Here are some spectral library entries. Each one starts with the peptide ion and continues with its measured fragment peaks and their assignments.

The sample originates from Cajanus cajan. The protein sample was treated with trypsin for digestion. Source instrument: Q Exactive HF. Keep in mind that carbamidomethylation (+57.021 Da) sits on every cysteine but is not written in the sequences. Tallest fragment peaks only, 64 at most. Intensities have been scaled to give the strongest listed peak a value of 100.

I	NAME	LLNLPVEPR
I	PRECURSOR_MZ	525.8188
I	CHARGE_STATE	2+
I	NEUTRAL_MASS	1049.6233
#m/z (Th)  Abundance  label
936.505  13
880.483  3
824.463  51  y7
807.436  8  y7-17
766.399  18
710.420  13  y6
667.331  14
664.403  26
597.336  100  y5
585.266  3
580.309  3  y5-17
577.371  10
577.314  4
552.304  12
500.283  7  y4
456.210  3
447.260  5
439.218  6
438.198  6
430.303  7
421.208  10
391.233  5
385.209  4
366.177  3
358.160  7
341.218  32  b3
341.183  6
334.176  14
331.234  16
328.187  6
326.171  6  int PVE
323.171  8
310.176  24
302.580  4
299.171  6  y5^2
284.197  5
272.172  50  y2
256.093  4
255.145  13  y2-17
247.144  6
235.108  9
229.118  5  int VE
228.134  11  int LN
227.176  29  b2
218.150  16
212.139  4
207.113  5
201.124  10  int VE-28
200.139  14  int LN-28
199.181  37  a2
197.129  3  int PV
185.165  6
183.113  7
175.119  5  y1
173.129  13
171.113  7
169.133  4  int PV-28
169.060  6
159.076  3
155.118  4
147.113  17
143.118  6
136.076  5
130.086  12
//
Certainty: confident

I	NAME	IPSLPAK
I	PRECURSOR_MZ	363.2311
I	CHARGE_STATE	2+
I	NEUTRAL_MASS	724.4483
#m/z (Th)  Abundance  label
612.371  30  y6
594.361  2  y6-18
525.304  4
515.319  36  y5
497.309  1  y5-18
466.267  4  int PSLPA
448.255  3
438.272  3
428.287  13  y4
410.277  1  y4-18
395.229  4  int PSLP
367.233  1
353.182  2
324.192  1
315.203  100  y3
306.689  34  y6^2
302.577  2
298.176  9  b3
297.193  7  y3-18
282.181  2  int LPA
280.165  13  b3-18
223.443  8
218.150  14  y2
211.145  5  b2
204.134  1
200.139  3  y2-18
187.108  6
186.124  1
185.092  11  int PS
183.149  4  a2
175.119  3
173.129  3
169.097  10  int PA
167.081  10  int PS-18
157.097  6  int PS-28
147.113  22  y1
141.102  6  int PA-28
136.076  4
130.086  14  y1-17
//
Certainty: confident